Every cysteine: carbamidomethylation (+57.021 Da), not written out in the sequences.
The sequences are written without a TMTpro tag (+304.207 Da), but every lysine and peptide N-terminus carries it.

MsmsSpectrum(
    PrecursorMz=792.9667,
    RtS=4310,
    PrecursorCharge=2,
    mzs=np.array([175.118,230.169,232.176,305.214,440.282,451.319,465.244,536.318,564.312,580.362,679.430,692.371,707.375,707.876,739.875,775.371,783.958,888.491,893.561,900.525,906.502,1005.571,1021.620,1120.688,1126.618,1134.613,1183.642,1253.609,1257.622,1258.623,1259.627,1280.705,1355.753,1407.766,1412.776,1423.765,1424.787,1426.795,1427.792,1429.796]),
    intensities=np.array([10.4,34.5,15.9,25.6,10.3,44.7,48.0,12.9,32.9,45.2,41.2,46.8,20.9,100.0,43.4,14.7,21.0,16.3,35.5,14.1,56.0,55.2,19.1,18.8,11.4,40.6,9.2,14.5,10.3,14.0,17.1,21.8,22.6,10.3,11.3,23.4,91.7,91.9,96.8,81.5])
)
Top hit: CVQTLVEK
Probability: 99%
Chemical formula: C57[13C]14H123N13[15N]4O20S; Calculated mass: 1583.9202 Da; Bonds covered: 6 of 7; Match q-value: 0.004; From protein: Transportin-3 (TNPO3, Q9Y5L0); Residues: 125-132; Protein's organism: Homo sapiens; Neutral mass: 1583.919 Da
Peak labels: cleaved tag = 305.214; y1 = 451.319; b1 = 465.244; a2 = 536.318; b2 = 564.312; y2 = 580.362; y3 = 679.430; b3 = 692.371; prec-18^2 = 783.958; b5-18 = 888.491; y5 = 893.561; b5 = 906.502; b6 = 1005.571; y6 = 1021.620; y7 = 1120.688; b7 = 1134.613

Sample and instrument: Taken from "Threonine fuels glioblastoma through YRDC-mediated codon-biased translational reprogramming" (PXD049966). Sample species: Homo sapiens. Cell pellets lysed in NP-40 buffer with protease and phosphatase inhibitors; 50 µg protein trypsin-digested, TMTpro labelled, fractionated, and analysed on an Orbitrap Fusion Lumos with MS2 acquisition. Conditions of this sample: strain: GSC456; material: glioblastoma stem cells; health: glioblastoma; fraction: 04. Digested with trypsin. Spectra from Orbitrap Fusion Lumos, fragmentation method HCD.